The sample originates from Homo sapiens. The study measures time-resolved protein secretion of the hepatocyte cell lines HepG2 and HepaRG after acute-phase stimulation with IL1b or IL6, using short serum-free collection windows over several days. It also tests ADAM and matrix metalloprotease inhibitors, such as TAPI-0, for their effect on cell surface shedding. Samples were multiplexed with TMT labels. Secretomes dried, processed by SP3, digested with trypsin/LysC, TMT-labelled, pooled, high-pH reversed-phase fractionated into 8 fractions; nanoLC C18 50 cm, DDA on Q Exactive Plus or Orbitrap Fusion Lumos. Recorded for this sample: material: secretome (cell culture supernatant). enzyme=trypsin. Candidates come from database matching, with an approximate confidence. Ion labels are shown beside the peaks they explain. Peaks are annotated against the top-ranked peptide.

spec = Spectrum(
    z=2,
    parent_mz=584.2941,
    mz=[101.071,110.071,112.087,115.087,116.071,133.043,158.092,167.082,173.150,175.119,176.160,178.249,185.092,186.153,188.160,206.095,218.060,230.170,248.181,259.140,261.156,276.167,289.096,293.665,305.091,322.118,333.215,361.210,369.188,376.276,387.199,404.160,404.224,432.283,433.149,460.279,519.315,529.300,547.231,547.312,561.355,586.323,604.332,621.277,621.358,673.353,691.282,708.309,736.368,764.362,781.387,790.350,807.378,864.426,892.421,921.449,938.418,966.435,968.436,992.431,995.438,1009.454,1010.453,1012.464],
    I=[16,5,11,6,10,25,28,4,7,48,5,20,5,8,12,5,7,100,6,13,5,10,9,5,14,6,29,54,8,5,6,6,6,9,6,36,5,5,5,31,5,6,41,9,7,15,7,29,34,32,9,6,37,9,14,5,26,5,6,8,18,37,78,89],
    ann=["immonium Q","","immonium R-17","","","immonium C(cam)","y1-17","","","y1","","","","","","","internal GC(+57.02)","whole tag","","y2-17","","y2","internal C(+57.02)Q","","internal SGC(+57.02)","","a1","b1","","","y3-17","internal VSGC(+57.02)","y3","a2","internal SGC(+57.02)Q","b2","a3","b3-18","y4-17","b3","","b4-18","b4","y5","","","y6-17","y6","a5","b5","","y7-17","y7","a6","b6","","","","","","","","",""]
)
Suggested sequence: (+229.16)-MVSGC(+57.02)QTR
Probability: 0.99
Molecular formula: C43[13C]4H83N14[15N]O15S2
Error: -0.2 ppm
Share of listed intensity explained: 62%
Bond coverage: 7 of 7
From protein: Leucine-rich repeat-containing protein 47 (LRRC47, Q8N1G4)
Protein positions: 245-252
Species: Homo sapiens
Order not shown by the fragments: none